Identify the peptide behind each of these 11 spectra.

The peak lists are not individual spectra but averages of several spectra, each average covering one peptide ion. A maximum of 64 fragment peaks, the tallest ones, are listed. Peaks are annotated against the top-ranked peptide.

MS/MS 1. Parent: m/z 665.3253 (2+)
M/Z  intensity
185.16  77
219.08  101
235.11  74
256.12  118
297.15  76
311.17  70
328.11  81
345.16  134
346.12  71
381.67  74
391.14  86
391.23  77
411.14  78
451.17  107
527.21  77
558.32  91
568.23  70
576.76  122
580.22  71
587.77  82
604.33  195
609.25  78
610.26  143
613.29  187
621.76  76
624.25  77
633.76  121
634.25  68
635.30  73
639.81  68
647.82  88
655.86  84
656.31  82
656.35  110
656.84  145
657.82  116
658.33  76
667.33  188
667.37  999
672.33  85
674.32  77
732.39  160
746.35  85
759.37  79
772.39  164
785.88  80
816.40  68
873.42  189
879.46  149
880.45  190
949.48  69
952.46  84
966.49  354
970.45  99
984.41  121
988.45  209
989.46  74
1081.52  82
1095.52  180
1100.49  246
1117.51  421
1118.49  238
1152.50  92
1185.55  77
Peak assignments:
b2 235.11
b4 451.17
b5-H2O 580.22
y6 604.33
p-H2O++ 656.31
y7 732.39
y8 879.46
y9-NH3 949.48
y9 966.49
y10 1095.52
Candidate peptides: {"AYESFQSLGATR": 0.90}

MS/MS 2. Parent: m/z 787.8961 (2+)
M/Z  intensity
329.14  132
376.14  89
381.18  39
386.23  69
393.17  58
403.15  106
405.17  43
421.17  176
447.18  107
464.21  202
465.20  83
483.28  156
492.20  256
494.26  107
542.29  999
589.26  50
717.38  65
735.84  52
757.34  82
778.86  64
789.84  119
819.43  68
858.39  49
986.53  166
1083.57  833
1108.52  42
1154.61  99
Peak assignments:
y4 386.23
a4 393.17
b4-H2O 403.15
b4 421.17
a5 464.21
a5 isotope 465.20
y5 483.28
b5 492.20
y11++ 542.29
b6 589.26
y7 717.38
b8 757.34
b9 858.39
y10 986.53
y11 1083.57
y12 1154.61
Candidate peptides: {"ADAYAPPATAYPPAAK": 0.90}

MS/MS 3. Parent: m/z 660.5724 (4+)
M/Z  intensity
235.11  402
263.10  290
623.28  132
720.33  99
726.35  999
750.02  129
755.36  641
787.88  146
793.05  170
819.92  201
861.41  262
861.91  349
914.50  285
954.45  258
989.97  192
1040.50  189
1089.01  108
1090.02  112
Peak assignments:
a2 235.11
b2 263.10
y18+++ 726.35
y19+++ 755.36
y13++ 787.88
y20+++ 793.05
y14++ 861.41
y14++ isotope 861.91
y8 914.50
y15++ 954.45
y16++ 989.97
y17++ 1040.50
y18++ 1089.01
Candidate peptides: {"DFLSPTAWFEQEHHPGYTIVHK": 0.90}

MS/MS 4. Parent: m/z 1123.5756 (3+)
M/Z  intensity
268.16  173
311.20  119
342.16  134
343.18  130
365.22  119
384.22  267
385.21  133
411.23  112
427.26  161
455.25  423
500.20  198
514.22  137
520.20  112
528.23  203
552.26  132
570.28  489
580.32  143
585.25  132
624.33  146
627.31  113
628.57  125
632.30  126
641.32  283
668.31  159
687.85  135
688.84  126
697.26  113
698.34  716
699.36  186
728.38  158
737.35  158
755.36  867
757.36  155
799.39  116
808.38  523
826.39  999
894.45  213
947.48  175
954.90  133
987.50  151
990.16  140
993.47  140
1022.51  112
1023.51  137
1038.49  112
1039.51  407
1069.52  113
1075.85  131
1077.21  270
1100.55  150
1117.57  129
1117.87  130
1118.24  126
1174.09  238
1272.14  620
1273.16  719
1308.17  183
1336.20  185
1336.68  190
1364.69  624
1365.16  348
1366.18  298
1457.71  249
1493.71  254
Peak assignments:
internal-APV 268.16
internal-WGV 343.18
internal-APVP 365.22
b5 384.22
internal-RDL 385.21
a6 427.26
b6 455.25
b7-H2O 552.26
b7 570.28
y10++ 580.32
b8 641.32
y13++ 687.85
b9 698.34
y6-NH3 728.38
b10-H2O 737.35
b10 755.36
b11-H2O 808.38
b11 826.39
y18++ 894.45
y8 947.48
y19++ 987.50
b13 1022.51
b13 isotope 1023.51
p-H2O+++ 1117.57
p-NH3+++ 1117.87
y22++ 1174.09
y24++ 1272.14
y26++ 1336.20
y27++ 1364.69
y29++ 1457.71
Candidate peptides: {"AALGAADAGGAPVPLYWGVAADGSAVISDDRDLVK": 0.90}

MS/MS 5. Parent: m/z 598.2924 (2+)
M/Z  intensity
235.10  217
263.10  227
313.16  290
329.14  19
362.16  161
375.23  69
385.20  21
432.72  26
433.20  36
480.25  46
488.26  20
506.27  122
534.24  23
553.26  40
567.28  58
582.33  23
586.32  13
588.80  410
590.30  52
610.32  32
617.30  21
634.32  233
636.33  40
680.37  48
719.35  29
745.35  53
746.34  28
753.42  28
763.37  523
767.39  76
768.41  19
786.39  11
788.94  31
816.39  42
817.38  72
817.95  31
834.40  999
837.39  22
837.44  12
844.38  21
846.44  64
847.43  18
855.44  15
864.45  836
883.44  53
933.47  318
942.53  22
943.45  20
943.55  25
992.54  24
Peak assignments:
a2 235.10
b2 263.10
internal-AEQ 329.14
b3 362.16
y3 375.23
b4 433.20
y4-H2O 488.26
y4 506.27
y5-NH3 617.30
y5 634.32
y6-H2O 745.35
y6-NH3 746.34
y6 763.37
y7-H2O 816.39
y7-NH3 817.38
y7 834.40
y8 933.47
Candidate peptides: {"DFVAEQMSLR": 0.99}

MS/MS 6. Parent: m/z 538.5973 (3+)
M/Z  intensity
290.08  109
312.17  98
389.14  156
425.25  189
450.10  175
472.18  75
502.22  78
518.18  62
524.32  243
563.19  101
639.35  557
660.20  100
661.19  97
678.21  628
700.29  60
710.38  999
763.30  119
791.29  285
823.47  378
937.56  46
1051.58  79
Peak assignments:
b2 290.08
y2 312.17
internal-C(cam)LD 389.14
y3 425.25
b3 450.10
internal-C(cam)LDI 502.22
internal-EC(cam)LD 518.18
y4 524.32
b4 563.19
y5 639.35
b5-H2O 660.20
b5 678.21
y6 710.38
a6 763.30
b6 791.29
y7 823.47
y9 1051.58
Candidate peptides: {"C(cam)EC(cam)LDILADVLHR": 0.99}

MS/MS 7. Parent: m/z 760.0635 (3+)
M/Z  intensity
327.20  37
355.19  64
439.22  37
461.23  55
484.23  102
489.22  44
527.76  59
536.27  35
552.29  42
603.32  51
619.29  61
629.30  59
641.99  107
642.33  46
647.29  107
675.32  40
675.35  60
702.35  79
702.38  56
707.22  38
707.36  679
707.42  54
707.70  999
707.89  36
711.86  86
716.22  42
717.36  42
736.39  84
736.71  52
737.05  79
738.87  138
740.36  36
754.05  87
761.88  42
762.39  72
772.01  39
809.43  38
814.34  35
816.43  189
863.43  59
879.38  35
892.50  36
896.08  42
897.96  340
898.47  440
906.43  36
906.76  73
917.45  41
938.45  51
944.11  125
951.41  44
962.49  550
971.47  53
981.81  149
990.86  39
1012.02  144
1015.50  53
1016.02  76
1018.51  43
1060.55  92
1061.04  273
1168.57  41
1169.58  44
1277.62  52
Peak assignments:
a4 327.20
b4 355.19
b5 484.23
internal-PVEY 489.22
b11++ 619.29
b6 647.29
y12-H2O++ 702.35
y18+++ 707.36
y18+++ isotope 707.70
p-H2O+++ 754.05
y14++ 816.43
y15++ 897.96
y15++ isotope 898.47
y16++ 962.49
b9 971.47
y17++ 1012.02
y18++ 1060.55
Candidate peptides: {"ASPVEYLPNEHIC(cam)GRPLGLR": 0.90}

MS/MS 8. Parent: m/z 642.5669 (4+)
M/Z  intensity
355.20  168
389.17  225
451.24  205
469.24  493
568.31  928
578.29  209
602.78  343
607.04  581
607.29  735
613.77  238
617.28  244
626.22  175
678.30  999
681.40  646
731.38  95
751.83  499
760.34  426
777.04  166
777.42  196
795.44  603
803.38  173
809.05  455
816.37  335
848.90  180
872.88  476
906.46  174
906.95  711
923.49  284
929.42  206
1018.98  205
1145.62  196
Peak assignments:
y3 355.20
internal-PYQ 389.17
y4-H2O 451.24
y4 469.24
y5 568.31
y20++++ 607.04
y20++++ isotope 607.29
internal-PYQDL 617.28
y6 681.40
y7 795.44
y20+++ 809.05
y8-NH3 906.46
y8 923.49
y17++ 1018.98
Candidate peptides: {"AAPYQDLLAHC(cam)QEFQNLVNAHK": 0.90}

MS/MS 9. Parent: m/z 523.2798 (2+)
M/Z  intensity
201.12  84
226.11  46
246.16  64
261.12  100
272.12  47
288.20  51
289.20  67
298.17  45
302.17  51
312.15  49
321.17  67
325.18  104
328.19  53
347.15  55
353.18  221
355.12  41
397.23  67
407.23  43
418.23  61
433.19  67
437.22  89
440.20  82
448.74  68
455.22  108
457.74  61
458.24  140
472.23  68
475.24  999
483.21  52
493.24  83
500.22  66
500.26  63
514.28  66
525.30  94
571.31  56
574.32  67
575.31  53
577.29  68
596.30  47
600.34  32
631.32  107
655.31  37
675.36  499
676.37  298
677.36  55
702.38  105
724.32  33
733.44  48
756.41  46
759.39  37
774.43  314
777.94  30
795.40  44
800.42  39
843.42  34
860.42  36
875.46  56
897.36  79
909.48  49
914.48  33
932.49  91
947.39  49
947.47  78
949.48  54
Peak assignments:
internal-TV 201.12
b3 272.12
internal-TVP 298.17
internal-TVT 302.17
y3 321.17
b4-H2O 353.18
y10-H2O++ 457.74
y5-NH3 458.24
b5 472.23
y5 475.24
p-H2O++ 514.28
b6 571.31
y6 574.32
y7 675.36
y7 isotope 676.37
y8-H2O 756.41
y8 774.43
y9 875.46
y10-H2O 914.48
y10 932.49
Candidate peptides: {"(ac)-AGTVTVPGSSK": 0.99}

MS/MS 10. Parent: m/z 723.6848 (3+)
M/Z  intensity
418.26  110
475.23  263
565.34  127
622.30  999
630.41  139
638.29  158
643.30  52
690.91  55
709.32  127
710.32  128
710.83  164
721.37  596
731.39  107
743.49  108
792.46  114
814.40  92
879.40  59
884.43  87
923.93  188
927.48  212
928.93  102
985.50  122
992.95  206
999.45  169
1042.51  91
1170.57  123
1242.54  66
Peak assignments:
y4 475.23
y5 622.30
b12++ 643.30
y6 721.37
b7 814.40
y7 884.43
b8 927.48
y17++ 992.95
y8 999.45
b11 1170.57
y11 1242.54
Candidate peptides: {"ALEVTHYLGGEN(deam)YVFWGGR": 0.90}

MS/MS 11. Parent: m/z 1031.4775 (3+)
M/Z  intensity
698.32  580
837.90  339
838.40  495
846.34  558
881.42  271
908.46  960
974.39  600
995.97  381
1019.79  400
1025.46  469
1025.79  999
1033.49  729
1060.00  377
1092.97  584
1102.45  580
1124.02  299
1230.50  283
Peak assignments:
b6 698.32
b16++ 837.90
b16++ isotope 838.40
y8 846.34
b17++ 881.42
b8 908.46
y9 974.39
b19++ 995.97
p-H2O+++ 1025.46
p-NH3+++ 1025.79
b20++ 1060.00
y21++ 1092.97
y10 1102.45
b21++ 1124.02
y11 1230.50
Candidate peptides: {"DDKPLEPLPPAAAETESTQQQEDEDGGPK": 0.90}

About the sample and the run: Sample origin: Zea mays. Ion dissociation was performed by CID.